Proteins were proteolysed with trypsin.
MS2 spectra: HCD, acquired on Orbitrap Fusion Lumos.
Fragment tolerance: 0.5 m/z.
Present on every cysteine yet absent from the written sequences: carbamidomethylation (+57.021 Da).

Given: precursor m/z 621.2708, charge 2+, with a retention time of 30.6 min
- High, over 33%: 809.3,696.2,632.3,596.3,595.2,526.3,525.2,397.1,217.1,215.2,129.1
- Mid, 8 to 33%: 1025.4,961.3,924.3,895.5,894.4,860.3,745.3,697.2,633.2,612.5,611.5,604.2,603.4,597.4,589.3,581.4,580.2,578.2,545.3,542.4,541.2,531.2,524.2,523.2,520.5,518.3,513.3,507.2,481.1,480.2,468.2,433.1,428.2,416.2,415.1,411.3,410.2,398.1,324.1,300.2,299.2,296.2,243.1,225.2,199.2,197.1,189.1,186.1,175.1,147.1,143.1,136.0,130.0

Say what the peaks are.
175.1 -> y1 +R; 480.2 -> y4 +ASM(ox); 595.2 -> y5 +D; 696.2 -> y6 +T; 809.3 -> y7 +L; 924.3 -> y8 +D; 1025.4 -> y9 +T; 513.3 -> y9^2; 217.1 -> b2 +DT; 433.1 -> b4 +TD; 578.2 -> y5-17; 415.1 -> b4-18; 189.1 -> a2; 612.5 -> parent-18^2; 697.2 -> y6 iso1

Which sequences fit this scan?
DTTDLTDASM(ox)R
Certainty: almost certain, 99%

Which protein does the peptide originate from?
beta-N-acetylhexosaminidase (A0A913YHV9), residues 385 to 395.

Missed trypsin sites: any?
Zero missed sites.